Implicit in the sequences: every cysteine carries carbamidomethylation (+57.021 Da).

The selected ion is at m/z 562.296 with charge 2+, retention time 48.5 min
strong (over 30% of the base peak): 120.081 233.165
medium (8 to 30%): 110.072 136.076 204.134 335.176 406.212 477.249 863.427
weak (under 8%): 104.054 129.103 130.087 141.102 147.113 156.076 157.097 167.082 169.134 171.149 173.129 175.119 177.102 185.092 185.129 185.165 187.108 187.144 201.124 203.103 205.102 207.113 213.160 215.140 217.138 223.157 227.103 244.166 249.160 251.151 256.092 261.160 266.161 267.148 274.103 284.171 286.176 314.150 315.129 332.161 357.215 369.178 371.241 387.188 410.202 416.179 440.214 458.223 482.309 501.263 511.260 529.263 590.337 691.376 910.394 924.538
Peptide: FIGDTLAAMGK (0.99)
Backbone bonds with an ion: 8 of 10; Protein: Chemotaxis protein CheW (cheW-1, S6A3I6); Precursor neutral mass: 1122.577 Da; Order taken from the database: F1-I2, G3-D4
Fragment annotation:
  120.081 F immonium
  233.165 a2
  863.427 y9
  406.212 y4
  204.134 y2
  335.176 y3
  477.249 y5
  129.103 y1-H2O
  147.113 y1
  130.087 y1-NH3
  691.376 y7
  261.160 b2
  274.103 int GDT
  187.144 int TL-CO
  104.054 M immonium
  215.140 int TL
  256.092 int GDT-H2O
  387.188 int IGDT
  286.176 int TLA
  357.215 int TLAA
  590.337 y6
  185.129 int LA
  187.108 y2-NH3

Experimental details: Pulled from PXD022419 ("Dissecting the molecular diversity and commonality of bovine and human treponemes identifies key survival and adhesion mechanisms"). Sample details: organism: Treponema pedis; material: cell pellet. The enzyme used for digestion was trypsin. Recorded on Q Exactive.